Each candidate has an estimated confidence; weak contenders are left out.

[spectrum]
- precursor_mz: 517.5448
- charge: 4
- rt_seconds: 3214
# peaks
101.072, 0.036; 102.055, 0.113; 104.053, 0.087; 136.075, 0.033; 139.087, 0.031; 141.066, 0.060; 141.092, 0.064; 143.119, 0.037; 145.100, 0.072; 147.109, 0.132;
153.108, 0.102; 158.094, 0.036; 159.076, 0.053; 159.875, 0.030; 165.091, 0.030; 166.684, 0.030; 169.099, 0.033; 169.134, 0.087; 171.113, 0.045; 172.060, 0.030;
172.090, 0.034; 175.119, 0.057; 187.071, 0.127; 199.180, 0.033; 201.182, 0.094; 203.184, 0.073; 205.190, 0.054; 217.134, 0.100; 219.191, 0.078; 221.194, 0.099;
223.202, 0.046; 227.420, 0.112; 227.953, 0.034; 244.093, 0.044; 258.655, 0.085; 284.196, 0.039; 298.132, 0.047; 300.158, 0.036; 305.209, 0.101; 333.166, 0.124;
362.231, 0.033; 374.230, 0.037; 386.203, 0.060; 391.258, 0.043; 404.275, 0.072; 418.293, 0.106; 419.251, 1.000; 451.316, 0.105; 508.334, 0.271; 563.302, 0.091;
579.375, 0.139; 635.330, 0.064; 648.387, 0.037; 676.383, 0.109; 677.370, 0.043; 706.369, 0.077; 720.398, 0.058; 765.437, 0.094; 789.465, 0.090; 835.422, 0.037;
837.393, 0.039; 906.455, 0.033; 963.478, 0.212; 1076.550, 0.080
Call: [+304.2054]-NPFGN[+0.9840]AGLLLGEAGK[+304.2054]
Confidence: almost certain
Also possible: none in contention
PTMs: an iTRAQ 8-plex tag on the N-terminus, deamidation on N5 and an iTRAQ 8-plex tag on K15 | Molecular formula: C79[13C]14H151N23[15N]2O27 | Intensity explained: 43% | Cleavages seen: 10 of 14 | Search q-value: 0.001 | Protein match: Very long-chain specific acyl-CoA dehydrogenase, mitochondrial (ACADVL, A0A452G2D9) | Observed mass: 2066.150 Da
Annotation: 451.32 -> y1 +K[+304.2054]; 508.33 -> y2 +G; 579.38 -> y3 +A; 765.44 -> y5 +GE; 419.25 -> b1 +[+304.2054]-N; 720.40 -> b4 +PFG; 835.42 -> b5 +N[+0.9840]; 906.46 -> b6 +A; 963.48 -> b7 +G; 1076.55 -> b8 +L; 391.26 -> a1; 244.09 -> int. GN[+0.9840]A; 284.20 -> int. GLL; 102.06 -> E immonium; 305.21 -> whole tag

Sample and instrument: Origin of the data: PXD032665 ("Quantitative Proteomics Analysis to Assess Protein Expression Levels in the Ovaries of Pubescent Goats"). Taxonomy: Capra hircus. Sample conditions: strain: Anhui white goat; material: ovary; itraq mix: prepubertal and pubertal ovaries. Proteolytic enzyme: trypsin. MS used: Q Exactive HF.